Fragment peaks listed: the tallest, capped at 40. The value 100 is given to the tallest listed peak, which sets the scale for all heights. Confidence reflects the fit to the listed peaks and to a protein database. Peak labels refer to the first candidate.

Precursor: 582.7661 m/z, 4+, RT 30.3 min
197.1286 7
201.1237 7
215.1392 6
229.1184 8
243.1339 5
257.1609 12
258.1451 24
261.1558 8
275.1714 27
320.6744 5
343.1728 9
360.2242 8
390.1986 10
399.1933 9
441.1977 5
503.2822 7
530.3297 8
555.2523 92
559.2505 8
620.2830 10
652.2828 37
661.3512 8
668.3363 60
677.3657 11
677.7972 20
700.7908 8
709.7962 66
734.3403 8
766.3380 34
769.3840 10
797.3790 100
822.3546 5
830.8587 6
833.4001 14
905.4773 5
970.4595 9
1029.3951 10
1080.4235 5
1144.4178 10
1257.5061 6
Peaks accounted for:
- 797.3790: b7
- 555.2523: b5
- 709.7962: y13++
- 668.3363: b6
- 652.2828: y12++
- 766.3380: y14++
- 275.1714: y2
- 258.1451: y2-NH3
- 677.7972: y13-CH4SO++
- 833.4001: y8
- 257.1609: y2-H2O
- 769.3840: a7
- 390.1986: y3
- 620.2830: y12-CH4SO++
- 970.4595: y9
- 399.1933: b7++
- 343.1728: b3
- 734.3403: y14-CH4SO++
- 229.1184: int DL
- 661.3512: y6
- 700.7908: y13-H2O++
- 559.2505: y10++
- 503.2822: y4
- 201.1237: int DL-CO
- 830.8587: y15++
- 215.1392: int LE-CO
- 243.1339: int LE
Candidate sequences:
#1 DRAPDLEIDGEM(ox)HGDSALDQK	very high
Modified residues: oxidation on M12
Protein: Malic enzyme (NAD-binding) (maeA, Q0K6Z3)
Location: 673-693
Measured neutral mass: 2327.035 Da

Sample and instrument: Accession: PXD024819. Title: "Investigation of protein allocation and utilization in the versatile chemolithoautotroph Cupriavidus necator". The material is from Cupriavidus necator H16. Conditions of this sample: strain: H16 (DSM 428); genome: GCA_000009285.2; material: whole cells; setting: chemostat steady state; medium: minimal medium, ammonium limitation (fructose carbon source); dilution rate: 0.20 per hour. The proteins had been digested by trypsin. The fragmentation method was HCD, and the measurements were made on Q Exactive HF.